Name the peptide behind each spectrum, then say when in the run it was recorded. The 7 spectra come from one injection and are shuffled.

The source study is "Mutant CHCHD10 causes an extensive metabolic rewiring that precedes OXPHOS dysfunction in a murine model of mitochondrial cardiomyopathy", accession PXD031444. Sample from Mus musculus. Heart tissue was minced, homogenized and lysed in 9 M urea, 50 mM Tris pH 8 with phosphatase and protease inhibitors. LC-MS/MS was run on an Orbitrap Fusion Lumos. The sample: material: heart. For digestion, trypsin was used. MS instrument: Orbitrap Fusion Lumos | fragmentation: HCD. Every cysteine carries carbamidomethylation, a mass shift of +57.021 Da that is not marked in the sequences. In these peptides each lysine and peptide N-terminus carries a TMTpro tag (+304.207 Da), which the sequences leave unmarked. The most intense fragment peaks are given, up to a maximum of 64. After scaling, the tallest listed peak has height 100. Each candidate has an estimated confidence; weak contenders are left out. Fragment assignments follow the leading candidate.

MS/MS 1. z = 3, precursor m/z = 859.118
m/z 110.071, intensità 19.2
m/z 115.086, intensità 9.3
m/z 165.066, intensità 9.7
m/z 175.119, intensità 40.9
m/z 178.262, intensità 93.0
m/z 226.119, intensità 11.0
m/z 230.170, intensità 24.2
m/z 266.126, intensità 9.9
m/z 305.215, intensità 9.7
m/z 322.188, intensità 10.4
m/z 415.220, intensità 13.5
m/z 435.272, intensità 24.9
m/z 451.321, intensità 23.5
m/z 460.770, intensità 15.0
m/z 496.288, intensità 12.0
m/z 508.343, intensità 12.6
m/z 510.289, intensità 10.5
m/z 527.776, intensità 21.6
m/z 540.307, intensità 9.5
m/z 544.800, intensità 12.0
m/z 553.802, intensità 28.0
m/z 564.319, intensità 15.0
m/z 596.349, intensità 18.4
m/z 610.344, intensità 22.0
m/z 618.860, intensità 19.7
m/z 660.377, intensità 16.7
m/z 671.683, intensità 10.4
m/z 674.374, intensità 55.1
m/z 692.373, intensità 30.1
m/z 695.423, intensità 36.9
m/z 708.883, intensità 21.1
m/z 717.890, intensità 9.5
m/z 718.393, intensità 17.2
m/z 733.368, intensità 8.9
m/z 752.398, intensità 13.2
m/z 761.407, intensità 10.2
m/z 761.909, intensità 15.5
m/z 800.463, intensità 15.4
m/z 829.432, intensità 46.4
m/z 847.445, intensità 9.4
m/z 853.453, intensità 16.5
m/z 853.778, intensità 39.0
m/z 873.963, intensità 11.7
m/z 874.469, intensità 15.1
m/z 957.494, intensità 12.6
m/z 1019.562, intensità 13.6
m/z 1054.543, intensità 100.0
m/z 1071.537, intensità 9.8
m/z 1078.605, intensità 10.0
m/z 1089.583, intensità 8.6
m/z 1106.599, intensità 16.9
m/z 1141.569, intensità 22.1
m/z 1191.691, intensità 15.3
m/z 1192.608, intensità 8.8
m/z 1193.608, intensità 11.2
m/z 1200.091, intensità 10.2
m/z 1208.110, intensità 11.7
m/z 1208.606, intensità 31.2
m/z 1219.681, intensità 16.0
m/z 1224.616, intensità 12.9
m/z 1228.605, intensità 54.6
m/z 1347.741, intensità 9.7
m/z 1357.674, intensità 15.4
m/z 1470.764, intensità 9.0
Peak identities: 175.119 y1; 322.188 y2; 435.272 y3; 564.319 y4; 692.373 y5; 829.432 y6; 415.220 y6^2; 957.494 y7; 1054.543 y8; 527.776 y8^2; 1141.569 y9; 1228.605 y10; 1019.562 b6; 510.289 b6^2; 1106.599 b7; 553.802 b7^2; 1219.681 b8; 610.344 b8^2; 1347.741 b9; 674.374 b9^2; 717.890 b10^2; 761.407 b11^2; 873.963 b13^2; 800.463 b4-NH3; 544.800 b7-H2O^2; 708.883 b10-H2O^2; 752.398 b11-H2O^2; 1192.608 b18-NH3^2; 1078.605 a7; 1191.691 a8; 853.453 p-NH3^3; 226.119 PQ internal; 266.126 QH internal; 733.368 PQHQEL internal; 110.071 imm. H; 305.215 whole tag; 761.909 b11^2 M+1; 874.469 b13^2 M+1
Leading candidate: IRENMASLQSSPQHQELFR
Certainty: very high, 99%
RT: 48.7 min

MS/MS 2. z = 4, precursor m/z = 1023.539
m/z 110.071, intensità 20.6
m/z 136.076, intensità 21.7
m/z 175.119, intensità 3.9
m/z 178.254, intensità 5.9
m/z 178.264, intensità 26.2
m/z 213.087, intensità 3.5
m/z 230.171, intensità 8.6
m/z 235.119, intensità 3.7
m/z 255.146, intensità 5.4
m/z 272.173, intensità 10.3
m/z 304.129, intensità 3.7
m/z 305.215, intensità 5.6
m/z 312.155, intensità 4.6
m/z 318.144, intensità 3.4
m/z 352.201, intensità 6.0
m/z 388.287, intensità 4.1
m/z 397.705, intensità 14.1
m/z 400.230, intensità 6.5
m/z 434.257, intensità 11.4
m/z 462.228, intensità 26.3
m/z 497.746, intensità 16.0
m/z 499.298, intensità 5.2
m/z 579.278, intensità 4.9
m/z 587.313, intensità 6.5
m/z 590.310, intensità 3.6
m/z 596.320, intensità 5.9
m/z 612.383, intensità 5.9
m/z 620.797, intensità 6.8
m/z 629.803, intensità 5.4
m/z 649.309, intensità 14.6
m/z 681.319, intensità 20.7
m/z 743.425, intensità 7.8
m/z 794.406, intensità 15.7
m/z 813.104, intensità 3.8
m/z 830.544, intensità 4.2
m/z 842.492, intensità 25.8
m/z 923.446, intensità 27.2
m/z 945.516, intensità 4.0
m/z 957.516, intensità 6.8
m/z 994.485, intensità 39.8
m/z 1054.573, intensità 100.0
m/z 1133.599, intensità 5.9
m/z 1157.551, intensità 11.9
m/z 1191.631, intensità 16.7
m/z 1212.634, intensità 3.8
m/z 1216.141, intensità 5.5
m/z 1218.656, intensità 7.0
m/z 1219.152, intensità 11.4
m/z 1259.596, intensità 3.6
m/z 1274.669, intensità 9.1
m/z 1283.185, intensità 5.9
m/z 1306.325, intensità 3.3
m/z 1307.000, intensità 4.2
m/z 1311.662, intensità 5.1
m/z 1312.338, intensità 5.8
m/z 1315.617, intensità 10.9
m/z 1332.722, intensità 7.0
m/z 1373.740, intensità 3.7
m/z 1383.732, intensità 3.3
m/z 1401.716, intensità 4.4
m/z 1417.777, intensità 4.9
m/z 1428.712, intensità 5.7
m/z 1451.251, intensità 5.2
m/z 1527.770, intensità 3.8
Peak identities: 175.119 y1; 272.173 y2; 400.230 y3; 499.298 y4; 612.383 y5; 743.425 y6; 842.492 y7; 957.516 y8; 1054.573 y9; 1191.631 y10; 596.320 y10^2; 1133.599 y17^2; 1218.656 y19^2; 434.257 b1; 681.319 b3; 794.406 b4; 923.446 b5; 994.485 b6; 1157.551 b7; 1315.617 b9; 1428.712 b10; 1527.770 b11; 255.146 y2-NH3; 587.313 y10-H2O^2; 213.087 PD internal; 235.119 HP internal; 312.155 PDV internal; 110.071 imm. H; 136.076 imm. Y; 305.215 whole tag; 1219.152 y19^2 M+1
Leading candidate: ESCLEAYTGIVQGLKGDQENVHPDVMLVQPR
Certainty: very high, 99%
RT: 89.8 min

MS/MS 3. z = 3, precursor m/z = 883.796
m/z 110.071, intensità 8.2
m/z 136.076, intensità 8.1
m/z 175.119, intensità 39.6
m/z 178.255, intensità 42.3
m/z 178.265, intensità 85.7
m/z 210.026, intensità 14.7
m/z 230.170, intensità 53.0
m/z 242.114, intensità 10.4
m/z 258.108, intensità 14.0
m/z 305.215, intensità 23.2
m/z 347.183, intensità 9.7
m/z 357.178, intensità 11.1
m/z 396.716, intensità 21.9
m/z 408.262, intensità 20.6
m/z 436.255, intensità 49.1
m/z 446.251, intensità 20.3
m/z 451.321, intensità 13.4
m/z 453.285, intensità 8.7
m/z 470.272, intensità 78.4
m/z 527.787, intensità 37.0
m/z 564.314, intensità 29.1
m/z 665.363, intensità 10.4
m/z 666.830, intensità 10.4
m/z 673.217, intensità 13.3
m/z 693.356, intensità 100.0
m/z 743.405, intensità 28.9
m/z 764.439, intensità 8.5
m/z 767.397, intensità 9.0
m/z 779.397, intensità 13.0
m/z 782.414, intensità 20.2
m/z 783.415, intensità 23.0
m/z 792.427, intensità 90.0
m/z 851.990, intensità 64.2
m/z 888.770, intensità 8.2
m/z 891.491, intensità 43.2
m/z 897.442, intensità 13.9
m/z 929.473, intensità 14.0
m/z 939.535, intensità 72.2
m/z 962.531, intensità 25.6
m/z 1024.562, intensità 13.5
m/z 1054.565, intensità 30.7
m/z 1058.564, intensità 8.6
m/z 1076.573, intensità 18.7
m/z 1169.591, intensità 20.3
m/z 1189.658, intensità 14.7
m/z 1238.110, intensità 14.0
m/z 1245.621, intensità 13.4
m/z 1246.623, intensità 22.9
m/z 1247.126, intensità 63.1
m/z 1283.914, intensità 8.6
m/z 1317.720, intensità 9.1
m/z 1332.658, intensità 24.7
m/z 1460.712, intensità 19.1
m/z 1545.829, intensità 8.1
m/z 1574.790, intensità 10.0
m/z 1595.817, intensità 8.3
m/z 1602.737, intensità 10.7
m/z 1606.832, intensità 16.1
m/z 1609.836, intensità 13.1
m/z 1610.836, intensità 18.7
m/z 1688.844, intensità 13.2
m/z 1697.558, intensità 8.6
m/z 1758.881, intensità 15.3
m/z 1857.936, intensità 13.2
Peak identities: 175.119 y1; 939.535 y6; 470.272 y6^2; 1054.565 y7; 527.787 y7^2; 1169.591 y8; 1332.658 y9; 666.830 y9^2; 1460.712 y10; 1758.881 y13; 1857.936 y14; 929.473 y14^2; 436.255 b1; 564.314 b2; 693.356 b3; 792.427 b4; 891.491 b5; 962.531 b6; 1076.573 b7; 1189.658 b8; 1317.720 b9; 1595.817 b11; 1058.564 b7-H2O; 408.262 a1; 665.363 a3; 258.108 QE internal; 357.178 QEV internal; 136.076 imm. Y; 305.215 whole tag
Leading candidate: MQEVVANLQYDDGSGMKR
Certainty: very high, 99%
RT: 66.3 min

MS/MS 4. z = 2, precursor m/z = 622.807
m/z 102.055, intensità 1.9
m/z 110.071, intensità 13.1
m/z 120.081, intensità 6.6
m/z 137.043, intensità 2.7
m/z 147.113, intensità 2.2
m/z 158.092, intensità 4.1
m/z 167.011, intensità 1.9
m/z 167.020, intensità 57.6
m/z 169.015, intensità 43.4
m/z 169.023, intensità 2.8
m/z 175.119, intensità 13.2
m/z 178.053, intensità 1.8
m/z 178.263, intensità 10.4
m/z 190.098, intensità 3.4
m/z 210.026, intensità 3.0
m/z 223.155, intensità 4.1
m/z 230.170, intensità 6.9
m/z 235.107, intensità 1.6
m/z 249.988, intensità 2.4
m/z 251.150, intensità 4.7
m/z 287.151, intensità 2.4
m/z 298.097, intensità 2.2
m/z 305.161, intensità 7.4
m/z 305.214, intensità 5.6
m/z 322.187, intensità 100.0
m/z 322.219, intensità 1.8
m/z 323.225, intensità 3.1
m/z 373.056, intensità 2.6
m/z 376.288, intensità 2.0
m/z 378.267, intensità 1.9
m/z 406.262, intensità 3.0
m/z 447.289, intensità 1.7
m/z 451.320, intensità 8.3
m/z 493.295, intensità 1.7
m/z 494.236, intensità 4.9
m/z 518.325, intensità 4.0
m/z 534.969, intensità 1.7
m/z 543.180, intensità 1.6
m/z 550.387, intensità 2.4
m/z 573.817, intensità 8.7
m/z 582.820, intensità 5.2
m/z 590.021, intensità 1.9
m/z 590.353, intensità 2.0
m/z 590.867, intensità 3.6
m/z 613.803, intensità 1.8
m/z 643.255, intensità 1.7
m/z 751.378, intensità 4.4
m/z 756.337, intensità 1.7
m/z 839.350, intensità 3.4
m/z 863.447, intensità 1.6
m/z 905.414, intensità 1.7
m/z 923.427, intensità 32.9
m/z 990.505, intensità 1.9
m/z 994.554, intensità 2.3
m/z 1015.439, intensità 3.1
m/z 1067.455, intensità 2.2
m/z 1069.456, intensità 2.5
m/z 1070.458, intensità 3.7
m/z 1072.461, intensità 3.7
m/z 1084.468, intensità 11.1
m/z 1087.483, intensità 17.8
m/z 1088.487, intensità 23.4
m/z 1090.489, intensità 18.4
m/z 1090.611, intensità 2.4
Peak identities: 175.119 y1; 322.187 y2; 494.236 y4; 839.350 y7; 406.262 b1; 493.295 b2; 751.378 b4; 923.427 b6; 158.092 y1-NH3; 305.161 y2-NH3; 905.414 b6-H2O; 378.267 a1; 613.803 p-H2O^2; 102.055 imm. E; 120.081 imm. F; 305.214 whole tag
Leading candidate: TSEEGDFR
Certainty: high, 95%
RT: 18.5 min

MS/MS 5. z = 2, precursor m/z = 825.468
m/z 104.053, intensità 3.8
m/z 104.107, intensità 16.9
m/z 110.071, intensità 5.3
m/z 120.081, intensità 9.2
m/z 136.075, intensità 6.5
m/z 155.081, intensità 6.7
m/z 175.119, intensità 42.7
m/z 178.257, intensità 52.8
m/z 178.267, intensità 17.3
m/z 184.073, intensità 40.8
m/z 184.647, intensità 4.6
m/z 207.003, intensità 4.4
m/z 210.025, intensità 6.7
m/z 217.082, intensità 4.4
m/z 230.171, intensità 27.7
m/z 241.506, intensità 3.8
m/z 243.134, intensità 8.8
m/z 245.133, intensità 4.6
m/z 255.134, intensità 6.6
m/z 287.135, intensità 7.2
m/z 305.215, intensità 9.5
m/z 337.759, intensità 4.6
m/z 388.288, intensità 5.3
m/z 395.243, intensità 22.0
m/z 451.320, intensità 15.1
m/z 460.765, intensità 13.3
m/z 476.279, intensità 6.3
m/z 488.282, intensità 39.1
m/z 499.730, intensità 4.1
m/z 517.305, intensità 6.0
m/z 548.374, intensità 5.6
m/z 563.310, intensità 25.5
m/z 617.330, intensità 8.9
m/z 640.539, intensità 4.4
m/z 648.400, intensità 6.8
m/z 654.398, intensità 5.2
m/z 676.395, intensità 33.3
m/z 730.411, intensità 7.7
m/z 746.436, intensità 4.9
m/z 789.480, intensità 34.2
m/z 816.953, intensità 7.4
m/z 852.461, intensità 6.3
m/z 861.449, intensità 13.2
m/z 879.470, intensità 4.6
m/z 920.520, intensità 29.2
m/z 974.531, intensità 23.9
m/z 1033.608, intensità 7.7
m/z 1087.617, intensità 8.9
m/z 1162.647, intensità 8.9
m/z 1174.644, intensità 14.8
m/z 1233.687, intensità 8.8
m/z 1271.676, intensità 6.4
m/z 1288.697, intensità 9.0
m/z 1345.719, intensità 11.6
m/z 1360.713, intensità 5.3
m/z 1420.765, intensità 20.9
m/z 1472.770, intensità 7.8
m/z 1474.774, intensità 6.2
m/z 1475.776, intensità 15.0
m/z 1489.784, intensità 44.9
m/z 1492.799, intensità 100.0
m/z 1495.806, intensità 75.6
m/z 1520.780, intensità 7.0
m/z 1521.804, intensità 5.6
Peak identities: 175.119 y1; 488.282 y4; 617.330 y5; 730.411 y6; 861.449 y7; 974.531 y8; 1087.617 y9; 1174.644 y10; 1288.697 y11; 476.279 b2; 563.310 b3; 676.395 b4; 789.480 b5; 920.520 b6; 1033.608 b7; 1162.647 b8; 1233.687 b9; 287.135 y2-NH3; 1271.676 y11-NH3; 648.400 a4; 816.953 p-NH3^2; 104.053 imm. M; 305.215 whole tag
Leading candidate: GNSIIMLEALER
Certainty: very high, 99%
RT: 83.2 min

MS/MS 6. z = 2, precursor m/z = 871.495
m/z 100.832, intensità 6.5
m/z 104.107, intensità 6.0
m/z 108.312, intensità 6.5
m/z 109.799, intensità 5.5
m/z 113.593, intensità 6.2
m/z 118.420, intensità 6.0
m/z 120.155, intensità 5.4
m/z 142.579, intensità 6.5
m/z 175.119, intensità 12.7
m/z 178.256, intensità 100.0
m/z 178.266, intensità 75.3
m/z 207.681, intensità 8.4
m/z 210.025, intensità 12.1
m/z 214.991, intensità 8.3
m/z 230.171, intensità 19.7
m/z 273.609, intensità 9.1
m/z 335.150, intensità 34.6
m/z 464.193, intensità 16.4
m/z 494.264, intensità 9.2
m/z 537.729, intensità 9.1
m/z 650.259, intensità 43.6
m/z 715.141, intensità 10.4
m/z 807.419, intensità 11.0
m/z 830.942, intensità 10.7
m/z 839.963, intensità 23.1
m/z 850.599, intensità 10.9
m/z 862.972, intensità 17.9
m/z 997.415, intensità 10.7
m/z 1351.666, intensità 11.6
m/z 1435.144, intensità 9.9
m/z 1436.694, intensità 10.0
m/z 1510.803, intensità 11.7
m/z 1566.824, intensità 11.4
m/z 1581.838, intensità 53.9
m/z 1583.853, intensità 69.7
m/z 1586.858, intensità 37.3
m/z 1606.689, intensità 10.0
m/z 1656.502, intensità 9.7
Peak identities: 175.119 y1; 335.150 y2; 464.193 y3; 650.259 y5; 850.599 b2; 862.972 p-NH3^2
Leading candidate: KLLEGEECR
Certainty: very high, 99%
RT: 34.2 min

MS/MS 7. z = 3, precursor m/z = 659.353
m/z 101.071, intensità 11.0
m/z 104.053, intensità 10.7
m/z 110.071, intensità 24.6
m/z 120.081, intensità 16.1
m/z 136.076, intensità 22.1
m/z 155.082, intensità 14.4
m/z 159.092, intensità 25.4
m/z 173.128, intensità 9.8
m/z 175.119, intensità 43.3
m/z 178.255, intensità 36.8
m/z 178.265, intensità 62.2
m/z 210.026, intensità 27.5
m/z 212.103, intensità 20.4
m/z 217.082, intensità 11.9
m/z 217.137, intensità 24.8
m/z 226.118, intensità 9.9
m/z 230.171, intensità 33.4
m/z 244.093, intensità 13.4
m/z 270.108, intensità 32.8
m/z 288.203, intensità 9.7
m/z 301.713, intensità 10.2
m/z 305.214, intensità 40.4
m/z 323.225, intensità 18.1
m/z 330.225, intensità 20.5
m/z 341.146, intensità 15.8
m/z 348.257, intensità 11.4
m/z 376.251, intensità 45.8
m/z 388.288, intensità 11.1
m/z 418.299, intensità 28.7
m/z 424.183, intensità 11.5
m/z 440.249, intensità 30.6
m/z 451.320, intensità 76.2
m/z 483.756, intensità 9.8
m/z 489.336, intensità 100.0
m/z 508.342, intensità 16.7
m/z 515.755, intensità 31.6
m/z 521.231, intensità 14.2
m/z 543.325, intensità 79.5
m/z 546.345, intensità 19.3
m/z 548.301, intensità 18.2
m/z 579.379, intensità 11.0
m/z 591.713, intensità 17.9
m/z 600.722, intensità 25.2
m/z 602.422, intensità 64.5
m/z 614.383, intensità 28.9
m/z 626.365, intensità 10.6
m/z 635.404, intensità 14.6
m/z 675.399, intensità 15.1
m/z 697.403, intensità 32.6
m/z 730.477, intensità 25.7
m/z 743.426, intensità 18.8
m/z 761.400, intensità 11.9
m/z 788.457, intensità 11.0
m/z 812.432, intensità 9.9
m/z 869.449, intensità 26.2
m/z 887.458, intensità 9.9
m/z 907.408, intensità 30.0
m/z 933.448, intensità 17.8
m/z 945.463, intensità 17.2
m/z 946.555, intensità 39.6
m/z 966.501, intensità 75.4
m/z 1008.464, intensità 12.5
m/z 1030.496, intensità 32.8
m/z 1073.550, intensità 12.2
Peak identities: 175.119 y1; 288.203 y2; 543.325 y5; 761.400 y7; 933.448 y9; 1030.496 y10; 515.755 y10^2; 376.251 b1; 489.336 b2; 602.422 b3; 730.477 b5; 946.555 b7; 626.365 y6-CH4SO; 697.403 y7-CH4SO; 812.432 y8-CH4SO; 869.449 y9-CH4SO; 966.501 y10-CH4SO; 483.756 y10-CH4SO^2; 348.257 a1; 244.093 GDA internal; 270.108 DPG internal; 341.146 PGDA internal; 104.053 imm. M; 305.214 whole tag
Leading candidate: ALIGATDPGDAM[+15.9949]PGTIR
Certainty: very high, 99%
RT: 52.6 min